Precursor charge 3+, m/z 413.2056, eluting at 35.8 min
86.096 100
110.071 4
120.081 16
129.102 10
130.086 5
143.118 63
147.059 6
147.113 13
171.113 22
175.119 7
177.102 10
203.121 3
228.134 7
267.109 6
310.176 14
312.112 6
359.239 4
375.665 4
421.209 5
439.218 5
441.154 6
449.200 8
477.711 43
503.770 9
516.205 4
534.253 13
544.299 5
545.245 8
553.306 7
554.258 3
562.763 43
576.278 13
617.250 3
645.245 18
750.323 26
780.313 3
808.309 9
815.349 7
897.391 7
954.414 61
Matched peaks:
ion	m/z
y(1)	147.113
y(2)	310.176
y(3)	439.218
y(4)	576.278
y(5)	750.323
y(5) 2+	375.665
y(6)	897.391
y(6) 2+	449.200
y(7)	954.414
y(7) 2+	477.711
y(8) 2+	534.253
y(9) 2+	562.763
b(2)	171.113
y(1)-H2O	129.102
y(1)-NH3	130.086
y(3)-H2O	421.209
a(2)	143.118
internal-GIG	228.134
internal-HE	267.109
internal-C[+71.0371]H	312.112
internal-C[+71.0371]HE	441.154
internal-GFC[+71.0371]H	516.205
Imm-L/I	86.096
Imm-H	110.071
Imm-F	120.081
Suggested sequence: IGIGFC[+71.0371]HEYK
Posterior probability: 90%
Molecular formula: C57H84N14O15S
Explained intensity: 83%
Cleavages seen: 9 of 9
Stretches of unproven order: none

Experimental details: Biological source: Caenorhabditis elegans. Conditions of this sample: treatment: BS3 cross-linking; dose: 0.5 mM BS3; extract: in-gel trypsin digest of cross-linked bands. Digestion protease: trypsin. Data acquired on Orbitrap Ascend.